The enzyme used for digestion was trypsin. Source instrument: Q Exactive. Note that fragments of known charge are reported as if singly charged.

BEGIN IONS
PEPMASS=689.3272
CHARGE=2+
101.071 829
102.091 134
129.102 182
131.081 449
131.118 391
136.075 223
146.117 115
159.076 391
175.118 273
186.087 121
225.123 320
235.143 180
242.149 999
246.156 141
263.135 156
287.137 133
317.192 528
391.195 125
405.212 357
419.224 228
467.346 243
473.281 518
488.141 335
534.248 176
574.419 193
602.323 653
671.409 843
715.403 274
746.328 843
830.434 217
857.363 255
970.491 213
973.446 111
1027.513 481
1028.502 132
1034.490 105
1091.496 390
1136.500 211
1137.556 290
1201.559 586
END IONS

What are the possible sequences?
SAQGGM[Oxidation]DIEGVAAR [firm, 99%]

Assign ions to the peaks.
y1 +R 175.118
y2 +A 246.156
y3 +A 317.192
y5 +GV 473.281
y6 +E 602.323
y7 +I 715.403
y8 +D 830.434
y10 +GM[Oxidation] 1034.490
b2 +SA 159.076
b3 +Q 287.137
y10-CH4SO 970.491
y11-CH4SO 1027.513
y12-H2O 1201.559
a2 131.081
internal VAA 242.149
immonium Q 101.071